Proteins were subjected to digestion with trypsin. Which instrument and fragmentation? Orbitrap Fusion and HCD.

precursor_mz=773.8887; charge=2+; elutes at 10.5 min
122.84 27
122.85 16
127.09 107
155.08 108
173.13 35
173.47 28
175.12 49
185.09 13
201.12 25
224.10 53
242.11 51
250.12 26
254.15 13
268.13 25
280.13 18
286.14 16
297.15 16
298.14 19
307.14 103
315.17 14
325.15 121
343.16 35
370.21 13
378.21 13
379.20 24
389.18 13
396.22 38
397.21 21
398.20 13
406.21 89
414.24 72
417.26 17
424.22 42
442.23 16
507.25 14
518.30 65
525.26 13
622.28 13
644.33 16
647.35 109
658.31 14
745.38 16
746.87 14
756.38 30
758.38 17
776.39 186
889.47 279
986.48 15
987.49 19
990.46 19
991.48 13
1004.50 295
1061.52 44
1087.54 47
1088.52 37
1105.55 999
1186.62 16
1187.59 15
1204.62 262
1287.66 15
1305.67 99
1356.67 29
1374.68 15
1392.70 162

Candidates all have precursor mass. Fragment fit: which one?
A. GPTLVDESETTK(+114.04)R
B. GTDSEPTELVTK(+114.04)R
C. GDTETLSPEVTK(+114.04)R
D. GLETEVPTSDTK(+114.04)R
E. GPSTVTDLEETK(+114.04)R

E - GPSTVTDLEETK(+114.04)R. The b and y ions that match come to 6 for A, 4 for B, 4 for C, 4 for D and 17 for E.

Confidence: confident, 99%
Peak labels: 1105.55 y8, 1004.50 y7, 889.47 y6, 1204.62 y9, 776.39 y5, 1392.70 y11, 325.15 b4-H2O, 647.35 y4, 155.08 b2, 127.09 a2, 1305.67 y10, 414.24 a5, 518.30 y3, 224.10 b3-H2O, 242.11 b3, 175.12 y1, 1087.54 y8-H2O, 424.22 b5-H2O, 1088.52 y8-NH3, 343.16 b4, 173.13 internal TV-CO, 201.12 internal TV, 268.13 internal PST-H2O, 417.26 y2, 758.38 y5-H2O, 442.23 b5, 286.14 internal PST, 644.33 y10-H2O^2, 745.38 y12^2, 1186.62 y9-H2O, 1187.59 y9-NH3, 1287.66 y10-H2O, 1374.68 y11-H2O, 986.48 y7-H2O, 315.17 a4, 658.31 b7, 185.09 internal PS, 525.26 b6-H2O